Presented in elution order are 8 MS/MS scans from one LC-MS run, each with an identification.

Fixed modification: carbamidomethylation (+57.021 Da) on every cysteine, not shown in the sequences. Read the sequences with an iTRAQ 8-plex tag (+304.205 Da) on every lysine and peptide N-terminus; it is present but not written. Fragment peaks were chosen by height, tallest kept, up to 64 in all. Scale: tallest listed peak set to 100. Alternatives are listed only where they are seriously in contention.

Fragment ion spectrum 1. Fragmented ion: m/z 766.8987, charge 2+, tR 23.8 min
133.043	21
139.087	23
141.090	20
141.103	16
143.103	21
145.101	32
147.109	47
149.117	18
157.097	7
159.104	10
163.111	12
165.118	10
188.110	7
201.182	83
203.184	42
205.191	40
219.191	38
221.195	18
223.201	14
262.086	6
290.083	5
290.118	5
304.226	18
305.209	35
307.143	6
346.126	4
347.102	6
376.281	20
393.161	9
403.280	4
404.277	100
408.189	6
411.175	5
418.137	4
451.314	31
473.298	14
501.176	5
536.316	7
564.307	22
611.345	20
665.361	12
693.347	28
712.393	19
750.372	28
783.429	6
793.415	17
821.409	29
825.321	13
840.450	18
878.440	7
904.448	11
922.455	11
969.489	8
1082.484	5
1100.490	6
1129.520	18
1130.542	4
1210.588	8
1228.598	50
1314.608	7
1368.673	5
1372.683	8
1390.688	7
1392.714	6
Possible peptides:
* VCEGATCK 0.99
Monoisotopic mass: 1531.7948 Da
Explained intensity: 42%
Bond coverage: 7 of 7
Fragment annotation:
404.277 → b1
305.209 → whole tag
451.314 → y1
821.409 → b5
693.347 → b3
750.372 → b4
564.307 → b2
133.043 → immonium C(cam)
376.281 → a1
611.345 → y2
712.393 → y3
840.450 → y5
1129.520 → y7
793.415 → a5
665.361 → a3
904.448 → b6-H2O
922.455 → b6
969.489 → y6
536.316 → a2
347.102 → internal CEG
783.429 → y4
1082.484 → b7
418.137 → internal CEGA

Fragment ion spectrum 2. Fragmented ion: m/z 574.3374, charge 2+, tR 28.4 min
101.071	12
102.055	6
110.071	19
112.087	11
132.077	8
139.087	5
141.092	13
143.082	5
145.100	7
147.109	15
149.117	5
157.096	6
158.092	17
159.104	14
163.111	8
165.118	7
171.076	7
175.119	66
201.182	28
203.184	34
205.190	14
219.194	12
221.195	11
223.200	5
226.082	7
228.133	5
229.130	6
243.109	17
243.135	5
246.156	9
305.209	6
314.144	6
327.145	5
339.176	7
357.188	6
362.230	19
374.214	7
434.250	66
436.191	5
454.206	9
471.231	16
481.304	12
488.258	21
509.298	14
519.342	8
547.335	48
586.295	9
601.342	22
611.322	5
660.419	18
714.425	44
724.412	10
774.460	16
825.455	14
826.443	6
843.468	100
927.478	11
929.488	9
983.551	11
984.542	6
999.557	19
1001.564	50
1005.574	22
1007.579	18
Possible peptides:
* ELINQAR 0.99
Monoisotopic mass: 1146.6664 Da
Explained intensity: 39%
Bond coverage: 6 of 6
Protein's organism: Capra hircus
Fragment annotation:
434.250 → b1
175.119 → y1
547.335 → b2
714.425 → y6
601.342 → y5
488.258 → y4
660.419 → b3
158.092 → y1-NH3
774.460 → b4
471.231 → y4-NH3
101.071 → immonium Q
112.087 → immonium R-NH3
246.156 → y2
519.342 → a2
374.214 → y3
314.144 → internal NQA
229.130 → y2-NH3
102.055 → immonium E
357.188 → y3-NH3

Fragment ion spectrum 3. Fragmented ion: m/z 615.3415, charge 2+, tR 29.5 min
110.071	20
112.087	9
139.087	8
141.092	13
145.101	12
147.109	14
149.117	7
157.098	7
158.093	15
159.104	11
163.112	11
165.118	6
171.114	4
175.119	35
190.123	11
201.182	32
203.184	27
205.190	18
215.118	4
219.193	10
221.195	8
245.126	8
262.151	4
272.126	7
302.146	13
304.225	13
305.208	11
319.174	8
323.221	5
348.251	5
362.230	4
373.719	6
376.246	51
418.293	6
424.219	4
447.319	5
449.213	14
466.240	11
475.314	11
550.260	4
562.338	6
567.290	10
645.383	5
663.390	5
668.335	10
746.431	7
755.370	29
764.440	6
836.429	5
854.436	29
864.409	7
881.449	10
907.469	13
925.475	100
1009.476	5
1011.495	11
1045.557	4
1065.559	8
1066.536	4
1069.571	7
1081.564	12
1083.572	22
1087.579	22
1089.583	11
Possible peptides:
* AVSTTFGSR 0.99
Monoisotopic mass: 1228.6719 Da
Explained intensity: 37%
Bond coverage: 8 of 8
Fragment annotation:
376.246 → b1
175.119 → y1
755.370 → y7
854.436 → y8
158.093 → y1-NH3
449.213 → y4-NH3
302.146 → y3-NH3
466.240 → y4
475.314 → b2
668.335 → y6
567.290 → y5
112.087 → immonium R-NH3
319.174 → y3
245.126 → y2-NH3
746.431 → b5-H2O
764.440 → b5
348.251 → a1
447.319 → a2
645.383 → b4-H2O
663.390 → b4
836.429 → y8-H2O
262.151 → y2
550.260 → y5-NH3

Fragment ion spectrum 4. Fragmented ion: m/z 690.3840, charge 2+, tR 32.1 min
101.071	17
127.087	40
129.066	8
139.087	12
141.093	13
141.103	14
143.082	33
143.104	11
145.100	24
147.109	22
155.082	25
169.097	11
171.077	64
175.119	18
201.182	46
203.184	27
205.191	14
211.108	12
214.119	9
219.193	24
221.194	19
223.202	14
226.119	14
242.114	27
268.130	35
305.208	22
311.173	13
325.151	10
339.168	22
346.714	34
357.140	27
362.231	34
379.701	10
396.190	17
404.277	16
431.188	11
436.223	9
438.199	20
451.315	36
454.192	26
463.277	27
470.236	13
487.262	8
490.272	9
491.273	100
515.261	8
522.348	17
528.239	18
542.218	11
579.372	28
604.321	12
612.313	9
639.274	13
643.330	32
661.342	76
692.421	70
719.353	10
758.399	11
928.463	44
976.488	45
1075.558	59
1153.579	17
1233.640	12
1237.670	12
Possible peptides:
* VGTVTMGPSAR 0.90
Monoisotopic mass: 1378.7545 Da
Explained intensity: 7%
Bond coverage: 4 of 10
Protein's organism: Capra hircus
Fragment annotation:
976.488 → y10
175.119 → y1
404.277 → b1
470.236 → y5-NH3
719.353 → y7
487.262 → y5

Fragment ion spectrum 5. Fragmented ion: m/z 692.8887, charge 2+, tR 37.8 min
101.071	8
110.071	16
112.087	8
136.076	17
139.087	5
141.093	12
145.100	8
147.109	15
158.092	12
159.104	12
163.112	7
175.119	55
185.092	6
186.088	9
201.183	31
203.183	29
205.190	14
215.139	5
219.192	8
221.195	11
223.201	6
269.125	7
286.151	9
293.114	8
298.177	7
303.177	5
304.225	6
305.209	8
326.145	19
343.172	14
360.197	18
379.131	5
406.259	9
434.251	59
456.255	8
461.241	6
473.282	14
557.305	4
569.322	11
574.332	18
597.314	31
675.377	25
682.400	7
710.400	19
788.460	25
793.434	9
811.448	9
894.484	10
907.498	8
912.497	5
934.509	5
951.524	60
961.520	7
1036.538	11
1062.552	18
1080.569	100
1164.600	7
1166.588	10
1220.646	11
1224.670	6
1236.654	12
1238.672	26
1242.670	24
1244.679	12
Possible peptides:
* EYLTTLGQR 0.99
Monoisotopic mass: 1383.7665 Da
Explained intensity: 50%
Bond coverage: 8 of 8
Fragment annotation:
951.524 → y8
434.251 → b1
175.119 → y1
597.314 → b2
788.460 → y7
675.377 → y6
710.400 → b3
360.197 → y3
574.332 → y5
136.076 → immonium Y
473.282 → y4
343.172 → y3-NH3
158.092 → y1-NH3
569.322 → a2
894.484 → b5-H2O
793.434 → b4-H2O
406.259 → a1
811.448 → b4
286.151 → y2-NH3
186.088 → internal GQ
101.071 → immonium Q
112.087 → immonium R-NH3
456.255 → y4-NH3
305.209 → whole tag
682.400 → a3
215.139 → internal LT
912.497 → b5
303.177 → y2
557.305 → y5-NH3

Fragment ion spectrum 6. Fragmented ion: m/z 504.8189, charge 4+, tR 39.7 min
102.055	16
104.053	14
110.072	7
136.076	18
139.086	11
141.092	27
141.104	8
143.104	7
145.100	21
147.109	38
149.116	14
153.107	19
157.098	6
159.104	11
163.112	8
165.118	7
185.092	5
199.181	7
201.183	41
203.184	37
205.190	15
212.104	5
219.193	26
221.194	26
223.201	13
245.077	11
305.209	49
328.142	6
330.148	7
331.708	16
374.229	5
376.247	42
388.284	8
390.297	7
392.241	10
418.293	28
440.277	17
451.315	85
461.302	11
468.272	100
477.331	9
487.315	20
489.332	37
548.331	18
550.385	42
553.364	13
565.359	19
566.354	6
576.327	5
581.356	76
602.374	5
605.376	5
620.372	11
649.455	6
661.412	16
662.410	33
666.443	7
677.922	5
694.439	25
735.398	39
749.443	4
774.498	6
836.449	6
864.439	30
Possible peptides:
* YLILKDPNK 0.99
Monoisotopic mass: 2015.2547 Da
Explained intensity: 40%
Bond coverage: 7 of 8
Protein's organism: Capra hircus
Fragment annotation:
468.272 → b1
451.315 → y1
581.356 → b2
305.209 → whole tag
662.410 → y3
694.439 → b3
565.359 → y2
136.076 → immonium Y
548.331 → y2-NH3
440.277 → a1
331.708 → y3^2
661.412 → internal LKD
553.364 → a2
666.443 → a3
774.498 → internal ILKD
677.922 → b6^2
605.376 → y5^2

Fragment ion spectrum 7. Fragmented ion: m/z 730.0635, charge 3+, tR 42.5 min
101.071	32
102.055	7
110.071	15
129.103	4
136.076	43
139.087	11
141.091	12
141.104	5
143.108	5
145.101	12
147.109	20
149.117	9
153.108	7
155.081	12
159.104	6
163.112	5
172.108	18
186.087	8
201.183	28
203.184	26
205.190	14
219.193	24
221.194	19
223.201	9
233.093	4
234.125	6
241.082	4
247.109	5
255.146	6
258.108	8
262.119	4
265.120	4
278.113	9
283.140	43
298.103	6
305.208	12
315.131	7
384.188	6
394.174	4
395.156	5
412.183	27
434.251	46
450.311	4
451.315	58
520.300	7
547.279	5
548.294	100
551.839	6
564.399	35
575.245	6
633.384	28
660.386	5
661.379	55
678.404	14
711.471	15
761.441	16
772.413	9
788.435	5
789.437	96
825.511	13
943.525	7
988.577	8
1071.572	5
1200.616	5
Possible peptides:
* ENIQPGQEYNFLK 0.99
Monoisotopic mass: 2187.1785 Da
Explained intensity: 68%
Bond coverage: 11 of 12
Fragment annotation:
548.294 → b2
789.437 → b4
451.315 → y1
661.379 → b3
434.251 → b1
283.140 → internal QPG
136.076 → immonium Y
564.399 → y2
101.071 → immonium Q
633.384 → a3
412.183 → internal PGQE
761.441 → a4
711.471 → y3
825.511 → y4
155.081 → internal PG
278.113 → internal YN
772.413 → b4-NH3
186.087 → internal GQ
258.108 → internal QE
988.577 → y5
315.131 → internal GQE
520.300 → a2
943.525 → b6
102.055 → immonium E
575.245 → internal PGQEY
234.125 → internal NF-CO
1200.616 → b8
1071.572 → b7
262.119 → internal NF

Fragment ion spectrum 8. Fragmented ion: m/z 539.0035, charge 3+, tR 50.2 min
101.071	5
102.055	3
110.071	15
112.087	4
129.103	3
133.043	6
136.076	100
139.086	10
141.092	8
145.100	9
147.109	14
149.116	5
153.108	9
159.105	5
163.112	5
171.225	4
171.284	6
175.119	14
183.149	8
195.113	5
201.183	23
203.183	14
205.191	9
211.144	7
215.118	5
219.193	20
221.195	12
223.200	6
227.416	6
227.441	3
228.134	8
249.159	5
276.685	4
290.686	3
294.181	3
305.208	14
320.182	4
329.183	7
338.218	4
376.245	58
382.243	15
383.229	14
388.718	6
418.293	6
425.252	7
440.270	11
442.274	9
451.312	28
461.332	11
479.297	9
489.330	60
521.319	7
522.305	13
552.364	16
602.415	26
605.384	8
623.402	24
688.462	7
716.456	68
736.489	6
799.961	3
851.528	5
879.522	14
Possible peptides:
* AILNYIATK 0.99
Monoisotopic mass: 1613.9966 Da
Explained intensity: 55%
Bond coverage: 8 of 8
Fragment annotation:
136.076 → immonium Y
716.456 → b4
489.330 → b2
376.245 → b1
451.312 → y1
602.415 → b3
623.402 → y3
552.364 → y2
879.522 → b5
305.208 → whole tag
461.332 → a2
605.384 → y3-H2O
228.134 → internal LN
688.462 → a4
736.489 → y4
851.528 → a5
276.685 → y2^2

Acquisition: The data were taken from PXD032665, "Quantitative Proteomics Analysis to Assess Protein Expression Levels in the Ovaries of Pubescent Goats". Sample: Capra hircus. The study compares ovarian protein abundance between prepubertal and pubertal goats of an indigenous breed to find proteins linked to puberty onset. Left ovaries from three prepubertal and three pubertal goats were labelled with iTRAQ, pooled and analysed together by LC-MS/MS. The enzyme used for digestion was trypsin. For these measurements the instrument was Q Exactive HF.